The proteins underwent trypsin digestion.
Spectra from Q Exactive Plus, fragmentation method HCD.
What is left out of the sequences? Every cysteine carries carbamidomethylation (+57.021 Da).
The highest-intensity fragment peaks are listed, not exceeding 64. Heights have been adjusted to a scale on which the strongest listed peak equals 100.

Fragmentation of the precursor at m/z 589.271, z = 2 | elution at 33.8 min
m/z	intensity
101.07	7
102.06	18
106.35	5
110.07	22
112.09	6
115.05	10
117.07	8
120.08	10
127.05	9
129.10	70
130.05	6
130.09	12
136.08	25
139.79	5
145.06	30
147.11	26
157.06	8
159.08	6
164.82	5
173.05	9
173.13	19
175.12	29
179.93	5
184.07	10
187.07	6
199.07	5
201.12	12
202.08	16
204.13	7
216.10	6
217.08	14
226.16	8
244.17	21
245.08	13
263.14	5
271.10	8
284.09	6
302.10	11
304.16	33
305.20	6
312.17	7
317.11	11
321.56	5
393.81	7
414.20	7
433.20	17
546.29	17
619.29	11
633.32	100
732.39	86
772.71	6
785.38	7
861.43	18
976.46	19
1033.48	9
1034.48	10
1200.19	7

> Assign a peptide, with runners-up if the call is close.
SGGN[Deamidated]EVSIEER, probability 0.99

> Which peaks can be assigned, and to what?
y1 +R at 175.12; y2 +E at 304.16; y3 +E at 433.20; y4 +I at 546.29; y5 +S at 633.32; y6 +V at 732.39; y7 +E at 861.43; y8 +N[Deamidated] at 976.46; y9 +G at 1033.48; b2 +SG at 145.06; b3 +G at 202.08; b4 +N[Deamidated] at 317.11; b2-H2O at 127.05; b3-H2O at 184.07; a2 at 117.07; internal-GG at 115.05; internal-GN[Deamidated] at 173.05; internal-SI-CO at 173.13; internal-SI at 201.12; internal-N[Deamidated]E-CO at 217.08; internal-N[Deamidated]E at 245.08; internal-GN[Deamidated]E-H2O at 284.09; internal-GN[Deamidated]E at 302.10; imm. E at 102.06; imm. R-NH3 at 112.09; y9 iso1 at 1034.48

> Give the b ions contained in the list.
b2, b3 and b4.